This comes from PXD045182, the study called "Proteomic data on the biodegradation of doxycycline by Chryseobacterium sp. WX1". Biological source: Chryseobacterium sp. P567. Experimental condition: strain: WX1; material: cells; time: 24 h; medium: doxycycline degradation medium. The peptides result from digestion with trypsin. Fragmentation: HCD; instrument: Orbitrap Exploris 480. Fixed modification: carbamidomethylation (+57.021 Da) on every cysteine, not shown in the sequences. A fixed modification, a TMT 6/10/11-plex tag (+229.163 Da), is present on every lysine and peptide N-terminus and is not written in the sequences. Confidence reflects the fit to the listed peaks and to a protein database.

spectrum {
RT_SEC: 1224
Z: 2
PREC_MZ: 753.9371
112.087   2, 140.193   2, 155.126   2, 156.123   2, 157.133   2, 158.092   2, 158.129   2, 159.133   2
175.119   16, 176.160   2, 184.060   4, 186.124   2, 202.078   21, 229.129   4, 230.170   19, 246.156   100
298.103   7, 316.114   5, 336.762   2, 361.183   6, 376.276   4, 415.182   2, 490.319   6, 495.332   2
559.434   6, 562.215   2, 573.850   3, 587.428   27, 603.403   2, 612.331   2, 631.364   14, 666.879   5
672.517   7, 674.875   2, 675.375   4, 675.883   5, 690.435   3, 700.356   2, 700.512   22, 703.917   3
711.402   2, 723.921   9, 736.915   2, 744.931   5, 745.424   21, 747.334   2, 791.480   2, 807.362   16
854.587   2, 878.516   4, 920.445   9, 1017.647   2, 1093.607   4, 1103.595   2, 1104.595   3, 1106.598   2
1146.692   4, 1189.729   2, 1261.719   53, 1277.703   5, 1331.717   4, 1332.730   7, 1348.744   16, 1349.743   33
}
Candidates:
1. KLPGYEDAR: very high, 99%
Modifications: only the fixed ones | Theoretical neutral mass: 1505.8608 Da | Error: -0.7 ppm | Share of listed intensity explained: 67% | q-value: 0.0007 | Source protein: Acyltransferase (EU348_17400, A0A411DRA2) | Measured neutral mass: 1505.860 Da | Order taken from the database: P3-G4
Marked peaks:
ion	m/z
imm. R-NH3	112.087
y1-NH3	158.092
y1	175.119
y2-NH3	229.129
whole tag	230.170
y2	246.156
EDA-H2O internal	298.103
EDA internal	316.114
y3	361.183
a1	559.434
PGYED internal	562.215
b6 2+	573.850
b1	587.428
b7 2+	631.364
b8 2+	666.879
a2	672.517
b2	700.512
prec-H2O 2+	744.931
prec-NH3 2+	745.424
y7	807.362
b4	854.587
y8	920.445
b5	1017.647
b6	1146.692
b7	1261.719